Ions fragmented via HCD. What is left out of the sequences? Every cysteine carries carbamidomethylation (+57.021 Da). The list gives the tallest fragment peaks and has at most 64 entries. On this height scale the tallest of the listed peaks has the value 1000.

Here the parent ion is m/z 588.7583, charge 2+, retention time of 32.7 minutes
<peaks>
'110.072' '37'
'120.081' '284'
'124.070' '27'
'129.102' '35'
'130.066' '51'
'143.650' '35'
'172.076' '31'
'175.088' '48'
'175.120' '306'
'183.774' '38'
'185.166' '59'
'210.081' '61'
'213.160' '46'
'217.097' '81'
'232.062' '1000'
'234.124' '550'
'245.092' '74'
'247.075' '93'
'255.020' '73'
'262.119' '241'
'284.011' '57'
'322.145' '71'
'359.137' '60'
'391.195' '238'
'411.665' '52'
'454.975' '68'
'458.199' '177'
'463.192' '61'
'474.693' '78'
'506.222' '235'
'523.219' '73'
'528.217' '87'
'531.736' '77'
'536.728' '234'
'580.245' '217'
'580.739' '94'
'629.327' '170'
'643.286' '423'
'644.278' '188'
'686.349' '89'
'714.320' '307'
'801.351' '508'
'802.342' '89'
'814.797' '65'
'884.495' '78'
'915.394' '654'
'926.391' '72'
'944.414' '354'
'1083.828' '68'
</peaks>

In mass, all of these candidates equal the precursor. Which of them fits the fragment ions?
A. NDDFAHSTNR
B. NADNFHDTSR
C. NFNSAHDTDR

(C)
Matched ions (b and y): 2 for A, 2 for B and 12 for C.

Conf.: confident, 99%
Matched peaks: 110.072 is immonium H | 120.081 is immonium F | 175.120 is y1 | 234.124 is a2 | 245.092 is b2-17 | 262.119 is b2 | 322.145 is y5^2 | 359.137 is b3-17 | 391.195 is y3 | 458.199 is y8^2 | 463.192 is b4 | 506.222 is y4 | 523.219 is y9-17^2 | 531.736 is y9^2 | 580.245 is parent-17^2 | 643.286 is y5 | 714.320 is y6 | 801.351 is y7 | 915.394 is y8